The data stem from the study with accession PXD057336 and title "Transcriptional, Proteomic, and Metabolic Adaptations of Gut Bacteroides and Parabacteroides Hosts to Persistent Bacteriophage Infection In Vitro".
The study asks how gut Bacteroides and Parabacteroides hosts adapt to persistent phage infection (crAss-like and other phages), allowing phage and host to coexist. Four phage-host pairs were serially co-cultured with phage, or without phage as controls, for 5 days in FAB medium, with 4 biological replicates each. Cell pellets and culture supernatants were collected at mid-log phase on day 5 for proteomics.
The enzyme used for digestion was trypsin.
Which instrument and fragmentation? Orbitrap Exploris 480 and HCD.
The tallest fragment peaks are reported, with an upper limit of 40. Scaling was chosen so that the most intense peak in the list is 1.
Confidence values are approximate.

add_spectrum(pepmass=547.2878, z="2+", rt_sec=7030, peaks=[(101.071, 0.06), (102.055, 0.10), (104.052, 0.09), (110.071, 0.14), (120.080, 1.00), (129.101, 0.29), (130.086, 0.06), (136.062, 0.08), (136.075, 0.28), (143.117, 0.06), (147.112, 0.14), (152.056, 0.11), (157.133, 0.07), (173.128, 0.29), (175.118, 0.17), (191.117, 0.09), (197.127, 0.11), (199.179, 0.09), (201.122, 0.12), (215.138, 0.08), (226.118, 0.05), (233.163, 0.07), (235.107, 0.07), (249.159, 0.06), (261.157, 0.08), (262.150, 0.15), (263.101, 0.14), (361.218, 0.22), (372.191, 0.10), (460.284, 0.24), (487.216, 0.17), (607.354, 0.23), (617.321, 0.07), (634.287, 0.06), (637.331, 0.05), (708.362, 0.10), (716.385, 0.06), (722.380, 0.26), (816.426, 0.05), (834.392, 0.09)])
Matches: {"[Gln->pyro-Glu]-QLFDFVVSR": "99%"}
Mods: cyclisation to pyroglutamate on the N-terminus; Formula: C52H76N12O14; Precursor mass error: +0.6 ppm; Intensity explained: 54%; Cleavages seen: 6 of 8; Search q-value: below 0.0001; Precursor neutral mass: 1092.561 Da; Residues whose order the peaks leave open: Q1-F3
Assignments:
- y1, 175.118
- y2, 262.150
- y3, 361.218
- y4, 460.284
- y5, 607.354
- y6, 722.380
- b3, 372.191
- b4, 487.216
- b5, 634.287
- a2, 197.127
- int LF-28, 233.163
- int FD-28, 235.107
- int LF, 261.157
- int FD, 263.101
- immonium Q, 101.071
- immonium F, 120.080